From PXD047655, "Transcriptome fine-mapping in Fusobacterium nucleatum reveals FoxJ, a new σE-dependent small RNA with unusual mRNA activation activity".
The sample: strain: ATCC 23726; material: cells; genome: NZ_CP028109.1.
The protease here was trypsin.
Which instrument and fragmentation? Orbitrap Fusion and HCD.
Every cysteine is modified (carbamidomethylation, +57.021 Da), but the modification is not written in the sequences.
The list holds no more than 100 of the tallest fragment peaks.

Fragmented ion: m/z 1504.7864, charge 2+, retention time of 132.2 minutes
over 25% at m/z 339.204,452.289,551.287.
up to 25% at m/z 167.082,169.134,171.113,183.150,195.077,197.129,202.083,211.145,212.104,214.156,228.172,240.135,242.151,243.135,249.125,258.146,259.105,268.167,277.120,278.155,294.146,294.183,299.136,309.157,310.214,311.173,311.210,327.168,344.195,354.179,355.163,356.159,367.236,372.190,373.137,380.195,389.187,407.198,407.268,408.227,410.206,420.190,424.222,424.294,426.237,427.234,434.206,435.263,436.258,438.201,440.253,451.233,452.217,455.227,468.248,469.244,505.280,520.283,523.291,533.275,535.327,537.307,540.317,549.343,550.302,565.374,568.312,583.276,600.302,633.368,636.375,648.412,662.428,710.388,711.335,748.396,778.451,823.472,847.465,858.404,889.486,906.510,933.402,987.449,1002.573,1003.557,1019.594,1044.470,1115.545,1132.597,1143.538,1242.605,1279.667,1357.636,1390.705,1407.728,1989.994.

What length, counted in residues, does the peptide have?
The peptide is 28 residues long.

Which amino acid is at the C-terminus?
Lysine, K.

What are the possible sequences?
LGSNPVPIQIPIGAEDQFEGVVDLIEMK
Match confidence: 0.99

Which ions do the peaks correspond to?
171.113 = b2+; 240.135 = b3-H2O+; 242.151 = internal IGA; 258.146 = b3+; 259.105 = internal GSN; 268.167 = internal PIG; 278.155 = y2+; 294.183 = internal PVP; 299.136 = internal SNP; 310.214 = internal VPI; 311.173 = internal NPV; 339.204 = internal PIQ; 344.195 = a4+; 354.179 = b4-H2O+; 355.163 = b4-NH3+; 356.159 = internal GSNP; 372.190 = b4+; 373.137 = internal EDQ; 389.187 = y3-H2O+; 407.198 = y3+; 407.268 = internal PVPI; 408.227 = internal NPVP; 451.233 = b5-H2O+; 452.217 = b5-NH3+; 452.289 = internal PIQI; 468.248 = internal PIGAE; 469.244 = b5+; 520.283 = y4+; 535.327 = internal PVPIQ; 540.317 = a6+; 549.343 = internal PIQIP; 550.302 = b6-H2O+; 551.287 = b6-NH3+; 568.312 = b6+; 583.276 = internal PIGAED; 633.368 = y5+; 648.412 = internal PVPIQI; 662.428 = internal PIQIPI; 748.396 = y6+; 778.451 = b8+; 847.465 = y7+; 889.486 = b9-NH3+; 906.510 = b9+; 1002.573 = b10-NH3+; 1003.557 = y9+; 1019.594 = b10+; 1132.597 = y10+; 1279.667 = y11+; 1390.705 = y12-NH3+; 1407.728 = y12+; 1989.994 = y18+

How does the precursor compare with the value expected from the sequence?
m/z (calc) = 1504.7861; error = +0.2 ppm.

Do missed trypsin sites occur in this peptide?
There are none.

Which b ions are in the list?
b2, b3, b4, b5, b6, b8, b9 and b10.

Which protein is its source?
Elongation factor G (fusA, Q8R602), residues 155 to 182.